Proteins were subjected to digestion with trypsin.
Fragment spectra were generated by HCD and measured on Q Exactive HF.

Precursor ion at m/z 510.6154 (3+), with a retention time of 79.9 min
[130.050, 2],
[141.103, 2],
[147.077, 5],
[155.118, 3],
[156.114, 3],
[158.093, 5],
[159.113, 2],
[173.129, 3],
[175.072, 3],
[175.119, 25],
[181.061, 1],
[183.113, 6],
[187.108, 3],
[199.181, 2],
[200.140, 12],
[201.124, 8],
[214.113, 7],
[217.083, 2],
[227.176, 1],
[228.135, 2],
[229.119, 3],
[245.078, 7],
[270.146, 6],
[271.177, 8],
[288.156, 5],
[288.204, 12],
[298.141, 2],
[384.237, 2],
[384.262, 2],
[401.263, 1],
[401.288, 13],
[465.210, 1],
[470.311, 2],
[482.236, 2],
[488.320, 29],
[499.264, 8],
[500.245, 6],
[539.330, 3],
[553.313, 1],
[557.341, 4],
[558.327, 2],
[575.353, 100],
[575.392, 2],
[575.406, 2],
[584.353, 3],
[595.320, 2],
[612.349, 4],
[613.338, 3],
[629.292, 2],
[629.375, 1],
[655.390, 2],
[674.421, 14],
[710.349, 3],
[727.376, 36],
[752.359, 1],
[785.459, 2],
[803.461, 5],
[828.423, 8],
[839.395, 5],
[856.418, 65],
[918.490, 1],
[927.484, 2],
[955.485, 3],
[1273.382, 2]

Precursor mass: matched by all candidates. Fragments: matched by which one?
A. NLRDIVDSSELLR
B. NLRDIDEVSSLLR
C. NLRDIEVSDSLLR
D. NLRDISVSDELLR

Option: B; peptide: NLRDIDEVSSLLR. Tally of matched b and y ions: 8 for A, 15 for B, 10 for C and 8 for D.

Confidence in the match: 0.99
Annotated peaks: 147.077 internal-SS-CO, 158.093 y(1)-NH3, 159.113 internal-VS-CO, 173.129 internal-SL-CO, 175.072 internal-SS, 175.119 y(1), 183.113 internal-SL-H2O, 187.108 internal-VS, 199.181 internal-LL-CO, 200.140 a(2), 201.124 internal-SL, 217.083 internal-DE-CO, 227.176 internal-LL, 228.135 b(2), 229.119 internal-DI, 245.078 internal-DE, 270.146 internal-SSL-H2O, 271.177 y(2)-NH3, 288.156 internal-SSL, 288.204 y(2), 384.237 b(3), 384.262 y(3)-NH3, 401.288 y(3), 470.311 y(4)-H2O, 482.236 b(4)-NH3, 488.320 y(4), 499.264 b(4), 500.245 internal-RDID, 557.341 y(5)-H2O, 558.327 y(5)-NH3, 575.353 y(5), 584.353 a(5), 595.320 b(5)-NH3, 612.349 b(5), 674.421 y(6), 710.349 b(6)-NH3, 727.376 b(6), 785.459 y(7)-H2O, 803.461 y(7), 828.423 a(7), 839.395 b(7)-NH3, 856.418 b(7), 918.490 y(8), 955.485 b(8)